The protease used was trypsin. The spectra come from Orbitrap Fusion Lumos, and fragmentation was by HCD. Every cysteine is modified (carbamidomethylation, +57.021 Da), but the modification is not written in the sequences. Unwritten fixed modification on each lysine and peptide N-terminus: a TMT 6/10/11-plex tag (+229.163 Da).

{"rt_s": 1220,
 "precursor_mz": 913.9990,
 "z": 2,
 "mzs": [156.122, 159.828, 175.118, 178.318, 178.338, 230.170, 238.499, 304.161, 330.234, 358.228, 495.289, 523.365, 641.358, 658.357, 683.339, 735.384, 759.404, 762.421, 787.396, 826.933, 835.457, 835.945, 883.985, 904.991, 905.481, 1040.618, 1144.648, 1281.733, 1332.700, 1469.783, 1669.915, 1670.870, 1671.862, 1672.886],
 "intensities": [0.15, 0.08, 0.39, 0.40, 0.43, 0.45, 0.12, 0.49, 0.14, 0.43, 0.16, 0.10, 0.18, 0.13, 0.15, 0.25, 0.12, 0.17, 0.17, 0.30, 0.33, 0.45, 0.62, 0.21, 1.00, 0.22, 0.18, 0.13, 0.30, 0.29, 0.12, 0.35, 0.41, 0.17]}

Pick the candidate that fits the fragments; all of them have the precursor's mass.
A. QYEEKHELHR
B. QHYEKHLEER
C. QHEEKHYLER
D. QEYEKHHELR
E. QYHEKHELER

Option B. The matched b and y ions number 5 for A, 16 for B, 9 for C, 5 for D and 14 for E.

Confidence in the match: high
Fragment matches: 175.118: y(1), 304.161: y(2), 683.339: y(5), 1040.618: y(6), 1332.700: y(8), 1469.783: y(9), 735.384: y(9)^2, 358.228: b(1), 495.289: b(2), 658.357: b(3), 787.396: b(4), 1144.648: b(5), 1281.733: b(6), 641.358: b(6)^2, 762.421: b(8)^2, 826.933: b(9)^2, 330.234: a(1), 904.991: precursor-H2O^2, 905.481: precursor-NH3^2, 230.170: intact tag